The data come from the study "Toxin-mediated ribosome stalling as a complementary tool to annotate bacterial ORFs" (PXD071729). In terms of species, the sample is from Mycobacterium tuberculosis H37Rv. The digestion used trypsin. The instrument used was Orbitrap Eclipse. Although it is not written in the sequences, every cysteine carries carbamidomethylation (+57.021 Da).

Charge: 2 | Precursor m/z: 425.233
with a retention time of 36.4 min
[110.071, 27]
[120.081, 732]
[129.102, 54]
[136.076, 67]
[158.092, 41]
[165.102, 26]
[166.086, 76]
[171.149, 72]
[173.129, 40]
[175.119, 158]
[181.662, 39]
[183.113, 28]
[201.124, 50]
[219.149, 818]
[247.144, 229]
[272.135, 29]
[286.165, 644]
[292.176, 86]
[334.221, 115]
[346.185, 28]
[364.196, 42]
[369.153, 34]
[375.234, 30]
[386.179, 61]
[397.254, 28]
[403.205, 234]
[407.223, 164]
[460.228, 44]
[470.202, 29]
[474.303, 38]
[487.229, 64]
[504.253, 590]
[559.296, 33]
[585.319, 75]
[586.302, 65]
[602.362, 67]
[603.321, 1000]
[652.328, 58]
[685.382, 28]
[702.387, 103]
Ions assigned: 175.119 -> y1 +R; 346.185 -> y3 +GN; 403.205 -> y4 +G; 504.253 -> y5 +T; 603.321 -> y6 +V; 702.387 -> y7 +V; 247.144 -> b2 +FV; 158.092 -> y1-NH3; 272.135 -> y2-NH3; 386.179 -> y4-NH3; 487.229 -> y5-NH3; 219.149 -> a2; 173.129 -> internal-VT-CO; 183.113 -> internal-VT-H2O; 201.124 -> internal-VT; 120.081 -> imm. F
Best candidate: FVVTGGNR (99%)
PTMs: none | Calculated mass: 848.4505 Da | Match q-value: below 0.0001 | Observed mass: 848.451 Da | Order not fixed by the main ion series: G6-N7